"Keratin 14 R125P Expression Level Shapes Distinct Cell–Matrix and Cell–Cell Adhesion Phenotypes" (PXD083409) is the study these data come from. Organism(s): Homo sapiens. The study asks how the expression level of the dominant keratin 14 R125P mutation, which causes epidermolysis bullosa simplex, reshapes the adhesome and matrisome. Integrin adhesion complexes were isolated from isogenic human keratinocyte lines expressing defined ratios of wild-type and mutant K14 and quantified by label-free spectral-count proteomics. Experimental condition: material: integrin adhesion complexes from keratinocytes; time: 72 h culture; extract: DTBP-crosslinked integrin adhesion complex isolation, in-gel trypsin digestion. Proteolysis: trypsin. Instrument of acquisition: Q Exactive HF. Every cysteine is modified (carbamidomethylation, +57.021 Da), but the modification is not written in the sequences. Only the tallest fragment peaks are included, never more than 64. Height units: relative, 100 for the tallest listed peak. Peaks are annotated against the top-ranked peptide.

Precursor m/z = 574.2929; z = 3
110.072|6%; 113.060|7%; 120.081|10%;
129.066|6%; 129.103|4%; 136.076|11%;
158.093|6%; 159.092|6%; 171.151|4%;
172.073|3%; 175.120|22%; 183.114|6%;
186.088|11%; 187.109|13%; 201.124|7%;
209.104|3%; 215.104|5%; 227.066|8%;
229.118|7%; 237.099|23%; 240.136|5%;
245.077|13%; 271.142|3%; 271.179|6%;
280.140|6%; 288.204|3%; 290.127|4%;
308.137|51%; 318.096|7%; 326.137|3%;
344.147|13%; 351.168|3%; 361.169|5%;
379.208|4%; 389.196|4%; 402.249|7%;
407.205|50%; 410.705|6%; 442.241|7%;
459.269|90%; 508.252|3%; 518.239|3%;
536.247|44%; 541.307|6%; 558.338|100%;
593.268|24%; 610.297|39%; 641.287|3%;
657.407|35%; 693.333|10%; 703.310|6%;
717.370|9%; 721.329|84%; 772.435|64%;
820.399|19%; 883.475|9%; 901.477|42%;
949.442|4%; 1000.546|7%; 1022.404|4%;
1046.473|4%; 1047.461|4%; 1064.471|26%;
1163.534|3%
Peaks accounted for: 175.120 y1 | 288.204 y2 | 402.249 y3 | 459.269 y4 | 558.338 y5 | 657.407 y6 | 772.435 y7 | 901.477 y8 | 1000.546 y9 | 237.099 b2 | 308.137 b3 | 407.205 b4 | 536.247 b5 | 593.268 b6 | 721.329 b7 | 361.169 b7 2+ | 820.399 b8 | 410.705 b8 2+ | 949.442 b9 | 1064.471 b10 | 1163.534 b11 | 158.093 y1-NH3 | 271.179 y2-NH3 | 442.241 y4-NH3 | 541.307 y5-NH3 | 290.127 b3-H2O | 389.196 b4-H2O | 518.239 b5-H2O | 209.104 a2 | 280.140 a3 | 379.208 a4 | 508.252 a5 | 693.333 a7 | 172.073 int. GN | 186.088 int. GQ | 187.109 int. DV-CO | 201.124 int. VE-CO | 215.104 int. DV | 227.066 int. ED-H2O | 229.118 int. VE | 245.077 int. ED | 271.142 int. VGN | 326.137 int. VED-H2O | 344.147 int. VED | 110.072 immonium H
First choice: (fo)-AHAVEGQVEDVVGNLR, 0.90
Mods: formylation on the N-terminus
Elemental formula: C72H117N23O26
Calculated monoisotopic mass: 1719.8540 Da
Error: +1.7 ppm
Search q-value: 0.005
Protein: Laminin subunit beta-3 (LAMB3, Q13751)
Position in protein: 973-988
Neutral mass: 1719.857 Da
Order not shown by the fragments: A1-H2